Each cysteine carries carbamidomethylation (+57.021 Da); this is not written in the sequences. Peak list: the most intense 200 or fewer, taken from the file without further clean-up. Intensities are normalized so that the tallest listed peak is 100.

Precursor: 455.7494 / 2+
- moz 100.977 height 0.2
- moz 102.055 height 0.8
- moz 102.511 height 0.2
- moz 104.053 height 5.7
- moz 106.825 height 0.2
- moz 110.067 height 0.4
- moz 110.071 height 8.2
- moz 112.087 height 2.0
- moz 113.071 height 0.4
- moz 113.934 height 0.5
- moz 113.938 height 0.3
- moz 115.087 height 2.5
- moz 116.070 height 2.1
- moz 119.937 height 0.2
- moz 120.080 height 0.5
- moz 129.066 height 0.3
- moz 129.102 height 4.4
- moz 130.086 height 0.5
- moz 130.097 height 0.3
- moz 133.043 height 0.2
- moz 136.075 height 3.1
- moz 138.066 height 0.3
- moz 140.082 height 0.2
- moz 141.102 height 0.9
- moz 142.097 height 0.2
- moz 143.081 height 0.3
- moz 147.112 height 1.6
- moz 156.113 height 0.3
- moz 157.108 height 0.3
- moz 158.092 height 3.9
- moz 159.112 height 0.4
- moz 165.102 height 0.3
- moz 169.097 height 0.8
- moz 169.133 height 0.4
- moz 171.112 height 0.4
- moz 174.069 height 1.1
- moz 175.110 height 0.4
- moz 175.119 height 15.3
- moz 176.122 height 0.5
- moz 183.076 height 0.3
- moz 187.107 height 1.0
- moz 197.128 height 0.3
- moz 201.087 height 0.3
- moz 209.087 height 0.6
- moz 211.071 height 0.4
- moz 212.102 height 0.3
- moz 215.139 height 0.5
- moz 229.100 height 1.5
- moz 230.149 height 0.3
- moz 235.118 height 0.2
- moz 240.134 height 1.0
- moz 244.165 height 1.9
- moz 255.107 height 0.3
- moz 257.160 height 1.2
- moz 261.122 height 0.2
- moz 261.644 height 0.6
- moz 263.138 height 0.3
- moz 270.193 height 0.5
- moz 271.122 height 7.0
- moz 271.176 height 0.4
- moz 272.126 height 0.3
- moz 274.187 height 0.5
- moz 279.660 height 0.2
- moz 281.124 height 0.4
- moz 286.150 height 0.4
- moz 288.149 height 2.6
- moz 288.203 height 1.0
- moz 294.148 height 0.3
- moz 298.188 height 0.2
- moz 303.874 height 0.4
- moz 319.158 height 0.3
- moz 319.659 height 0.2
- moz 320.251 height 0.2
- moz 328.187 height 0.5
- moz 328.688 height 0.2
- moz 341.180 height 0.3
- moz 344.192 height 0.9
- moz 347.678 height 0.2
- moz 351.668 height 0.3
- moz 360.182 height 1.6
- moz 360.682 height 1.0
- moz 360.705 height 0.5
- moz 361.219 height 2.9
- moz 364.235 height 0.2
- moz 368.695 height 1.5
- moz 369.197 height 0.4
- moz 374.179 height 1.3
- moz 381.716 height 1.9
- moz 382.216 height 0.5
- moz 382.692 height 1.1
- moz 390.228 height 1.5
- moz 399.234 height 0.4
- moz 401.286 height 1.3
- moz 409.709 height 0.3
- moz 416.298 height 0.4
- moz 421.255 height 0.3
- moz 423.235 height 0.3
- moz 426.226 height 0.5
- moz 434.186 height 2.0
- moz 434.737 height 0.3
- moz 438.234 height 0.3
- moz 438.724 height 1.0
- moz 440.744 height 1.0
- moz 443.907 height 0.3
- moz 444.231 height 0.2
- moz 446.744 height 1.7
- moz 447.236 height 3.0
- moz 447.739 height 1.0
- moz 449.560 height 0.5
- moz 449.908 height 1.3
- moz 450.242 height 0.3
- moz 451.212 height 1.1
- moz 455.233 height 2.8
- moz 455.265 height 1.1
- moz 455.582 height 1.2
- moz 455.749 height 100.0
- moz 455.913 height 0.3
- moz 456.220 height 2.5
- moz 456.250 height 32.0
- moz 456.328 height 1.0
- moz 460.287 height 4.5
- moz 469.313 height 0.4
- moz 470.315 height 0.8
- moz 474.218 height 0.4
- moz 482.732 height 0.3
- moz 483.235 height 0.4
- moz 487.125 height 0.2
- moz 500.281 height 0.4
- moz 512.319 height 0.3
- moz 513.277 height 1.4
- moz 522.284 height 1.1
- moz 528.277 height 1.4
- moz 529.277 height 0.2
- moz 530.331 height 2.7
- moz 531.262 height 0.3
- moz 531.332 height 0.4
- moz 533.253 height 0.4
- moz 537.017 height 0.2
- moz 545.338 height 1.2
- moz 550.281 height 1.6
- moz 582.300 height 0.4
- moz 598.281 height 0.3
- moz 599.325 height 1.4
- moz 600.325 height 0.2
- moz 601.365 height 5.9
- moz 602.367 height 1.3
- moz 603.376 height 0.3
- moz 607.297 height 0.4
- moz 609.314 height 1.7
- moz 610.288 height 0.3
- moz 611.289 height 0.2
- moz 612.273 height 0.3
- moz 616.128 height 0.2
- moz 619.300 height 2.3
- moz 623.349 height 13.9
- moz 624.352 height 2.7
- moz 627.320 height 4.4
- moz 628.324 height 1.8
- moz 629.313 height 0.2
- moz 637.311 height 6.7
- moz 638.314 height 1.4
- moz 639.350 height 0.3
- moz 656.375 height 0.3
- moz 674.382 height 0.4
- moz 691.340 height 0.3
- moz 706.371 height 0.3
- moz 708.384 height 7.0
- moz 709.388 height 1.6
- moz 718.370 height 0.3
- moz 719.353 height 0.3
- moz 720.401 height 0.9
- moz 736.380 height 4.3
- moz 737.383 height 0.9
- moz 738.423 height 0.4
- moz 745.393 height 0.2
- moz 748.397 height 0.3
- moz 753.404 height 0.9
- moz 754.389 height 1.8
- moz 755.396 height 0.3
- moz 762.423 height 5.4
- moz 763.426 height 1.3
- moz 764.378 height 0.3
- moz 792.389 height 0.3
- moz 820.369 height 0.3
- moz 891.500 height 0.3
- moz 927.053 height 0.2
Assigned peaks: 455.749 precursor(2+), 456.250 precursor(2+) 13C, 175.119 y1, 623.349 y5, 271.122 b2-NH3, 708.384 a6, 637.311 b5, 104.053 imm. M, 762.423 y6-NH3, 460.287 y4, 736.380 b6, 158.092 y1-NH3, 136.075 imm. Y, 447.236 precursor-NH3(2+), 361.219 y3, 624.352 y5 13C, 288.149 b2, 619.300 b5-H2O, 434.186 b3-NH3, 112.087 imm. R-NH3, 381.716 y6-NH3(2+), 446.744 precursor-H2O(2+), 609.314 a5, 360.182 b6-NH3(2+), 709.388 a6 13C, 550.281 b4, 368.695 b6(2+), 390.228 y6(2+), 638.314 b5 13C, 763.426 y6-NH3 13C, 257.160 y2-NH3, 451.212 b3, 522.284 a4, 187.107 internal-VS, 360.682 b6-NH3(2+) 13C, 447.739 precursor-NH3(2+) 13C, 737.383 b6 13C, 344.192 y3-NH3, 169.097 internal-VS-H2O, 274.187 y2, 382.216 y6-NH3(2+) 13C, 176.122 y1 13C, 369.197 b6(2+) 13C, 533.253 b4-NH3, 159.112 internal-VS-CO, 263.138 internal-YV, 718.370 b6-H2O, 719.353 b6-NH3, 157.108 y1-H2O, 272.126 b2-NH3 13C, 319.158 b5(2+), 319.659 b5(2+) 13C
Proposed peptide: MRYVSVR (99%)
Monoisotopic mass: 909.4855 Da
Mass error: -1.3 ppm
Backbone bonds with an ion: 6 of 6
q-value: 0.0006
Source protein: Activated RNA polymerase II transcriptional coactivator p15 (SUB1, P53999)
Species: Homo sapiens
Neutral mass: 909.484 Da
Order not shown by the fragments: none

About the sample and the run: Sampled organism(s): Homo sapiens. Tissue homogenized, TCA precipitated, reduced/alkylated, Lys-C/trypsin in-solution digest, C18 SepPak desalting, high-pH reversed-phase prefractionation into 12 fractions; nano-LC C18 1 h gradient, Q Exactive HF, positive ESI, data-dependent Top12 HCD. Conditions of this sample: material: right atrium biopsy; clinical group: mitral valve regurgitation; fraction: 4. The protein sample was treated with trypsin for digestion. Dissociation method: HCD.